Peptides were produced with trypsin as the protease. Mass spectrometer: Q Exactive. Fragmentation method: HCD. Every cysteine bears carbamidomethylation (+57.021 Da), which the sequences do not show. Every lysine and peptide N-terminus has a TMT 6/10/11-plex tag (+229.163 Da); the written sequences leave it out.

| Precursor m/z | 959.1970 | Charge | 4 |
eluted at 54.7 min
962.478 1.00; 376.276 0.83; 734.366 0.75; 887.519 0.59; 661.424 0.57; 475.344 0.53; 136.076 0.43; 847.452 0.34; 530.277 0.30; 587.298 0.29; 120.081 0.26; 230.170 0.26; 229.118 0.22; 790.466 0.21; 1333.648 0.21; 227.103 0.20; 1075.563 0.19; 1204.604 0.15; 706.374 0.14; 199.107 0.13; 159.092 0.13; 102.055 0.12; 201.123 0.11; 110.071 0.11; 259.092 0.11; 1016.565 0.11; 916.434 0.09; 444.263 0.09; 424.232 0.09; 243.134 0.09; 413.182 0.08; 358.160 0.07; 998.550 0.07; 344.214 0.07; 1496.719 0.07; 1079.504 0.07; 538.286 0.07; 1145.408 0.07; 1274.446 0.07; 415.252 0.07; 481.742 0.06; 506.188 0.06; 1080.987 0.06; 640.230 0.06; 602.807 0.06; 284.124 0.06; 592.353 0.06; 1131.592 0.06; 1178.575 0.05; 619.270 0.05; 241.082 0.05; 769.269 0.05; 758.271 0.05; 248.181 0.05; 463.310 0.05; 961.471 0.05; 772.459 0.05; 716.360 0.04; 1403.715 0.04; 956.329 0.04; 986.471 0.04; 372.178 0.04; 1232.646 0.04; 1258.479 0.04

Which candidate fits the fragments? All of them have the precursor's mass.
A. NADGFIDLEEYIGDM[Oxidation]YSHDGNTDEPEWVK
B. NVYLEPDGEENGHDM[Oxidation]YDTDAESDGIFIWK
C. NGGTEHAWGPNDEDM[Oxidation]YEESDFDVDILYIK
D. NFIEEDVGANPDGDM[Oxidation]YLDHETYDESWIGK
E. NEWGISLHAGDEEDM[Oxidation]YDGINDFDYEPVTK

The answer is A.

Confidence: 0.99
Peaks accounted for: imm E = 102.055, imm H = 110.071, imm F = 120.081, imm Y = 136.076, imm W = 159.092, internal EP-CO = 199.107, internal ID-CO = 201.123, internal EP = 227.103, internal ID = 229.118, tag ion = 230.170, internal EE-H2O = 241.082, internal LE = 243.134, internal EE = 259.092, b1 = 344.214, internal DLE = 358.160, internal LEE = 372.178, y1 = 376.276, internal PEW = 413.182, b2 = 415.252, y5^2 = 444.263, y2 = 475.344, b3 = 530.277, b4 = 587.298, y3 = 661.424, a5 = 706.374, b5-H2O = 716.360, b5 = 734.366, y4-H2O = 772.459, y4 = 790.466, b6 = 847.452, y5 = 887.519, b7 = 962.478, y6-H2O = 998.550, y6 = 1016.565, b8 = 1075.563, y7 = 1131.592, b9 = 1204.604, y8 = 1232.646, b10 = 1333.648, b11 = 1496.719